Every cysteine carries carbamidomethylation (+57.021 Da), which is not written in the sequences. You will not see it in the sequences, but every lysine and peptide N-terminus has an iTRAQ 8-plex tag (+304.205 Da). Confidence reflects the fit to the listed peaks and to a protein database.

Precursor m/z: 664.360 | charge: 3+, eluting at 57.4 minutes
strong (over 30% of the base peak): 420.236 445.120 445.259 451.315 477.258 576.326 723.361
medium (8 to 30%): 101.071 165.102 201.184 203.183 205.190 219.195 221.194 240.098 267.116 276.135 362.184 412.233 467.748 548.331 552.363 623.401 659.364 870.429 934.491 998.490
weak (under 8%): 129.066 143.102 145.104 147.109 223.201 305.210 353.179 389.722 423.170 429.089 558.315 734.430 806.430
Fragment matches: imm Q = 101.071; internal FQ = 276.135; tag ion = 305.210; b1 = 420.236; internal M[Oxidation]FQ = 423.170; y1 = 451.315; b2 = 477.258; a3 = 548.331; y2 = 552.363; b3-H2O = 558.315; b3 = 576.326; y3 = 623.401; b4-CH4SO = 659.364; b4 = 723.361; y4-NH3 = 734.430; b5-CH4SO = 806.430; b5 = 870.429; b6-CH4SO = 934.491; b6 = 998.490
Proposed peptide: DGVM[Oxidation]FQIEQATK
ID confidence: 0.99
PTMs: oxidation on M4
Monoisotopic mass: 1990.0655 Da
Bonds covered: 9 of 11
From protein: Mammalian ependymin-related protein 1 (Epdr1, Q5XII0)
Order not shown by the fragments: I7-Q9

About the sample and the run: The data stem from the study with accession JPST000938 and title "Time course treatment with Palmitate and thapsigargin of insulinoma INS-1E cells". Taxon: Rattus rattus. Sample details: material: INS-1E insulinoma cells; strain: INS-1E. Peptides were produced with trypsin as the protease. Acquisition: HCD on LTQ Orbitrap Velos.